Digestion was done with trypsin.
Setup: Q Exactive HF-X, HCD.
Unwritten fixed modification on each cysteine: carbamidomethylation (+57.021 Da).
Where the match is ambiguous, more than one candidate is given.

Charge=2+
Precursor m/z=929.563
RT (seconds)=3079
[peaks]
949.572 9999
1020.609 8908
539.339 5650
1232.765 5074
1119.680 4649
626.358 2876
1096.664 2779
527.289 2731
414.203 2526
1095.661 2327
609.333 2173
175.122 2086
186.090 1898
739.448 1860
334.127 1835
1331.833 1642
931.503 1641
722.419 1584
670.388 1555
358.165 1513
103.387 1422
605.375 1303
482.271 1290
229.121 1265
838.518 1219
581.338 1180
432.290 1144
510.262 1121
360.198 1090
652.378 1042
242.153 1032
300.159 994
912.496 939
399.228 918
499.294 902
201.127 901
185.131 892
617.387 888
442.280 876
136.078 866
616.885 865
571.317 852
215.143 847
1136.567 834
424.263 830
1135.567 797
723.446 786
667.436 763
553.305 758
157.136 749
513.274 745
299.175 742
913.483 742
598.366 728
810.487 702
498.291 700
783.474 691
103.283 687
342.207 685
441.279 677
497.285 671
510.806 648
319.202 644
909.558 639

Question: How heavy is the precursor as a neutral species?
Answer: Take the m/z, subtract 1.00728, multiply what remains by 2, and you get 1857.111 Da.

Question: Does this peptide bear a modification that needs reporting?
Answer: No modification to report.

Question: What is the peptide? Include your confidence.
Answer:
- ANLDLVLVAPNAKPPVAR [99%]

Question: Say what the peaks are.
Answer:
175.122	y1
186.090	b2
201.127	int(LD-CO)
229.121	int(LD)
299.175	b3
342.207	int(LDL)
414.203	b4
441.279	int(LDLV)
442.280	y4
499.294	a5
510.262	b5-NH3
510.806	y10^2+
527.289	b5
539.339	y5
598.366	a6
609.333	b6-NH3
616.885	y12^2+
617.387	y12^2+ 13C
626.358	b6
667.436	y6
722.419	b7-NH3
739.448	b7
838.518	b8
909.558	b9
949.572	y9
1020.609	y10
1119.680	y11
1232.765	y12
1331.833	y13

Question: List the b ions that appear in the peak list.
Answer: b2, b3, b4, b5, b6, b7, b8 and b9.

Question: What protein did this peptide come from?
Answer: Translation initiation factor IF-3 (infC, A0A291KE11, Brochothrix thermosphacta), residues 65 to 82.

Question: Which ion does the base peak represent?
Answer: m/z: 949.572 | Ion: y9 | Description: the last 9 residues (PNAKPPVAR), charge 1+

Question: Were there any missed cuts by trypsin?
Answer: No, none.